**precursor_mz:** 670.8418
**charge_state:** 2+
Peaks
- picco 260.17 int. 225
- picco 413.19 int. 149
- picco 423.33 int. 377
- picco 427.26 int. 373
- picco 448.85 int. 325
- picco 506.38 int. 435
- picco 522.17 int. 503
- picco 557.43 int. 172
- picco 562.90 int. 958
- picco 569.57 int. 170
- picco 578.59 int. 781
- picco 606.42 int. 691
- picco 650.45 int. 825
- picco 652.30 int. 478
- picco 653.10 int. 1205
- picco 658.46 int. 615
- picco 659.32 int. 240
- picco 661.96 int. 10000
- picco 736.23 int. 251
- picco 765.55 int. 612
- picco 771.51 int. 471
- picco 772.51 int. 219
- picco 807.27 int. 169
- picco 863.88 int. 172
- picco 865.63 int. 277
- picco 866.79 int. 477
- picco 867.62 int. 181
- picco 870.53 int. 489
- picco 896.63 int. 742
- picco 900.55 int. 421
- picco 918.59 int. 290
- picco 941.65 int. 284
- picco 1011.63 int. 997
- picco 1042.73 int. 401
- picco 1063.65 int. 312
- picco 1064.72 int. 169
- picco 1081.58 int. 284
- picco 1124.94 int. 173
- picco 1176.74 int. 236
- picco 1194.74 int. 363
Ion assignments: y2 +LK = 260.17, y3 +Y = 423.33, y5 +KV = 650.45, y6 +D = 765.55, y7 +M = 896.63, y7++ = 448.85, y8 +D = 1011.63, y8++ = 506.38, y9++ +I = 562.90, y10++ +S = 606.42, b8 = 918.59, b9 +Y = 1081.58, b4-H2O = 427.26, b8-H2O = 900.55, b9-H2O = 1063.65, b10-H2O = 1176.74, parent-H2O++ = 661.96
Proposed sequence: ESIDMDKVYLK (0.99)
Precursor error: -0.2 ppm | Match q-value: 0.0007 | Protein match: Methylenetetrahydrofolate--tRNA-(uracil-5-)-methyltransferase TrmFO (trmFO, A6QGF1) | Position in protein: 168-178 | Order not fixed by the main ion series: K7-V8, L10-K11

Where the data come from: Organism(s): Staphylococcus aureus subsp. aureus str. Newman. Recorded for this sample: strain: Newman; material: cells; medium: chemically defined medium without methionine; treatment: methionine addition after methionine deprivation; dose: 10 mM methionine. Digestion: trypsin. Expect fragment mass errors of up to 0.5 m/z.